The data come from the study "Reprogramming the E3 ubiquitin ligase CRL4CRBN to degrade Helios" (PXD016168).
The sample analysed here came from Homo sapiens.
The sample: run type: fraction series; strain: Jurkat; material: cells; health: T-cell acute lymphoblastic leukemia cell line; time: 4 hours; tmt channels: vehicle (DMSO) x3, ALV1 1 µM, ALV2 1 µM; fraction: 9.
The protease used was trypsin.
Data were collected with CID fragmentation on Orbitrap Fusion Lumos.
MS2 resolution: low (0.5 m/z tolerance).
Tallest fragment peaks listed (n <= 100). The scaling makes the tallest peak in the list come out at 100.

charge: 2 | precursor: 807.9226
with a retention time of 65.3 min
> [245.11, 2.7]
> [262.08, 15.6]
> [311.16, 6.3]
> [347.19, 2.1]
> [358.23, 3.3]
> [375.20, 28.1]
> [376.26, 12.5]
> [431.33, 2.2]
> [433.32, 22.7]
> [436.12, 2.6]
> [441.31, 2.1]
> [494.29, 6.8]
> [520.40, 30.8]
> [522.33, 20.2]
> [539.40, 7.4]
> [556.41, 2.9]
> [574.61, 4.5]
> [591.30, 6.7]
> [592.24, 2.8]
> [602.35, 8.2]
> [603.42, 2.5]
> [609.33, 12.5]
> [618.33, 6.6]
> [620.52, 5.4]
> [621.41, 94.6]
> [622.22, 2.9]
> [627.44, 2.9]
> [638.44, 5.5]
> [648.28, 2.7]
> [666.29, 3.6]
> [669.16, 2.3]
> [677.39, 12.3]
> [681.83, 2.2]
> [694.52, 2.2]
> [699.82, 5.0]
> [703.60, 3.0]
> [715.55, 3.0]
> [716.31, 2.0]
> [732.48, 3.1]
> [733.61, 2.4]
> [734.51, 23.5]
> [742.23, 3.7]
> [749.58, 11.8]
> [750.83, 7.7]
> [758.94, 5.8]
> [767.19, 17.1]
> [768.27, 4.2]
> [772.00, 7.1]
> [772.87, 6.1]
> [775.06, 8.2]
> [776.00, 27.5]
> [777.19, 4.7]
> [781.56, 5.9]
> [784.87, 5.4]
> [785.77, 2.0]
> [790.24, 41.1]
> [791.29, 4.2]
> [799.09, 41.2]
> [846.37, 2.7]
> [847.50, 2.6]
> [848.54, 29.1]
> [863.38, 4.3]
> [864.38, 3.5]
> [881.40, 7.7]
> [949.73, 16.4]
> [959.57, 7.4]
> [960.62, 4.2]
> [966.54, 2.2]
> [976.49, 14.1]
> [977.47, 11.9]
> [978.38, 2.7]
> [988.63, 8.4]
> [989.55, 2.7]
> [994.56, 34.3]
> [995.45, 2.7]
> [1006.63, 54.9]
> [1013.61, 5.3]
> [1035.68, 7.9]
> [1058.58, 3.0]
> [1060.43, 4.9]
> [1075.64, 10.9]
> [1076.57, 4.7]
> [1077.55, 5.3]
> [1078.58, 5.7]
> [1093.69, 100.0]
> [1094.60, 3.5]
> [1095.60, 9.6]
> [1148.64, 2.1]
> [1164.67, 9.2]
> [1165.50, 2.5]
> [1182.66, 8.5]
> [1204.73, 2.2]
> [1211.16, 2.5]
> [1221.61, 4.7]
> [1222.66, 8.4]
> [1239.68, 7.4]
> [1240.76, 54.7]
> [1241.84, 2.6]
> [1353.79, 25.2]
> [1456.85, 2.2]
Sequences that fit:
#1 NM[Oxidation]LFSGTNITSGK[TMT6plex] - 99%
Formula: C66[13C]4H116N17[15N]O23S; Source protein: Sarcoplasmic/endoplasmic reticulum calcium ATPase 3 (ATP2A3, Q93084); Position in protein: 206-218; Neutral mass: 1613.831 Da; Residues the ladder does not order: N1-M2
Assigned peaks:
245.11 b2-NH3
262.08 b2
347.19 a3
358.23 b3-NH3
375.20 b3
433.32 y2
494.29 a4
520.40 y3
522.33 b4
591.30 b5-H2O
609.33 b5
621.41 y4
622.22 y4 isotope
648.28 b6-H2O
666.29 b6
677.39 y11(2+)
734.51 y5
799.09 p-H2O(2+)
848.54 y6
863.38 b8-H2O
881.40 b8
949.73 y7
966.54 a9
976.49 b9-H2O
988.63 y8-H2O
994.56 b9
995.45 b9 isotope
1006.63 y8
1075.64 y9-H2O
1077.55 b10-H2O
1078.58 b10-NH3
1093.69 y9
1094.60 y9 isotope
1095.60 b10
1164.67 b11-H2O
1182.66 b11
1221.61 b12-H2O
1222.66 y10-H2O or b12-NH3
1239.68 b12
1240.76 y10
1241.84 y10 isotope
1353.79 y11